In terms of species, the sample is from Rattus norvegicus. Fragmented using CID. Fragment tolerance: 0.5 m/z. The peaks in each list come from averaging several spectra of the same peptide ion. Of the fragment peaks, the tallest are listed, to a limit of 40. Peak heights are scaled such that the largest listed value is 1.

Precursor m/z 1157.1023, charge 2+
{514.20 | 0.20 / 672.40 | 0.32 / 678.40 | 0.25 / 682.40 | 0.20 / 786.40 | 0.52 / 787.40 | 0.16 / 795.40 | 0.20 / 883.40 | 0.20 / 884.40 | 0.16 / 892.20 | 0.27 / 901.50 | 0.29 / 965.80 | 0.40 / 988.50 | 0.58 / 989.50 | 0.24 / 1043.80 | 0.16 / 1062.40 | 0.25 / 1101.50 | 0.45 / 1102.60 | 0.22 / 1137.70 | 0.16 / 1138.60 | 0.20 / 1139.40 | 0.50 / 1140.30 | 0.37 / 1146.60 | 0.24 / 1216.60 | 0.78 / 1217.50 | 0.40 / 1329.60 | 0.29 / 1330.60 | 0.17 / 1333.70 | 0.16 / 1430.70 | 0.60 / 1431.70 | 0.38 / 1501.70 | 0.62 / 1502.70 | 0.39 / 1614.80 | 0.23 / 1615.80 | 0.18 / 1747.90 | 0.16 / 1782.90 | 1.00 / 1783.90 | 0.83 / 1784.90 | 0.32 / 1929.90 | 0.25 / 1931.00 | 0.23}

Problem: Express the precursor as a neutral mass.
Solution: Evaluating 2 × (m/z − 1.00728) gives 2312.190 Da.

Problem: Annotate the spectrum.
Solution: y6 = 672.40; y7 +N = 786.40; y8 +D = 901.50; y9 +S = 988.50; y10 +L = 1101.50; y11 +D = 1216.60; y12 +L = 1329.60; y13 +T = 1430.70; y14 +A = 1501.70; y15 +L = 1614.80; y17 +PA = 1782.90; y17^2 = 892.20; y18 +F = 1929.90; y18^2 = 965.80; y20^2 +GV = 1043.80; b5-NH3 = 514.20; b7-NH3 = 682.40; b8-NH3 = 795.40; b9 or y8-H2O = 883.40; y7 isotope = 787.40; y9 isotope = 989.50; y10 isotope = 1102.60; y11 isotope = 1217.50; y12 isotope = 1330.60; y13 isotope = 1431.70; y14 isotope = 1502.70; y15 isotope = 1615.80; y17 isotope = 1783.90; y18 isotope = 1931.00

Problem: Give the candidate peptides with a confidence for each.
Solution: QVGVFPALATLDLSDNPELGEK
Confidence in the match: 99%
Runners-up: nothing close

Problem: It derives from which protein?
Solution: Monocyte differentiation antigen CD14 (Cd14, Q63691), residues 191 to 212.

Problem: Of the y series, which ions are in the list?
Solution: y6, y7, y8, y9, y10, y11, y12, y13, y14, y15, y17, y18 and y20.